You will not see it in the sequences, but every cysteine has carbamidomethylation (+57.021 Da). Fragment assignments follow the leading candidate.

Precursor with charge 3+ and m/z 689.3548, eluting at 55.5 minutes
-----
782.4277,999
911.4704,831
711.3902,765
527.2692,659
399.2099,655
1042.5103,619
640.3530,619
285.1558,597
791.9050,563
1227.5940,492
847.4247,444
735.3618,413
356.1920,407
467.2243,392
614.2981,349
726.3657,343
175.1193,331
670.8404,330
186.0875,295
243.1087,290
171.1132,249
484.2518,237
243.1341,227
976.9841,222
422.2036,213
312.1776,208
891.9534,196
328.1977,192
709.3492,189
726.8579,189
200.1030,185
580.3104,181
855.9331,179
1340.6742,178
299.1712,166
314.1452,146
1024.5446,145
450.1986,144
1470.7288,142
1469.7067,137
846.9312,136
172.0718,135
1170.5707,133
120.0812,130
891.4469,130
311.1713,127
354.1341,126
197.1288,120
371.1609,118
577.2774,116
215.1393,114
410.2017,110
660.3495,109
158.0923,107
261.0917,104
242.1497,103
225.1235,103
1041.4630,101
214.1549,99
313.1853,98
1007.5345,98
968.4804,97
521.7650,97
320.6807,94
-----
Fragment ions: 175.12: y_1 +R, 312.18: y_2 +H, 399.21: y_3 +S, 527.27: y_4 +Q, 640.35: y_5 +L, 320.68: y_5^2, 711.39: y_6 +A, 782.43: y_7 +A, 911.47: y_8 +E, 1042.51: y_9 +M, 1170.57: y_10 +Q, 1227.59: y_11 +G, 614.30: y_11^2, 1340.67: y_12 +L, 670.84: y_12^2, 1469.71: y_13 +E, 735.36: y_13^2, 791.91: y_14^2 +I, 855.93: y_15^2 +Q, 891.45: y_16^2 +A, 976.98: y_18^2 +GN, 171.11: b_2 +IG, 285.16: b_3 +N, 356.19: b_4 +A, 484.25: b_5 +Q, 1024.54: b_10, 158.09: y_1-NH3, 577.28: y_10-NH3^2, 846.93: y_15-H2O^2, 847.42: y_15-NH3^2, 968.48: y_18-NH3^2, 467.22: b_5-NH3, 580.31: b_6-NH3, 709.35: b_7-NH3, 328.20: a_4, 172.07: int(GN), 186.09: int(NA), 200.10: int(AQ), 214.15: int(QI-CO), 215.14: int(IE-CO), 225.12: int(IE-H2O), 242.15: int(QI), 243.11: int(GNA), 243.13: int(IE), 261.09: int(ME), 299.17: int(LGQ), 313.19: int(AQI), 314.15: int(NAQ), 891.95: y_16^2 13C
Best hit: IGNAQIELGQMEAALQSHR
Confidence: high
Modified residues: none
Share of listed intensity explained: 87%
Bonds covered: 18 of 18
Species: Homo sapiens

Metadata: The sample was obtained from Homo sapiens. Fragment ions were generated by HCD.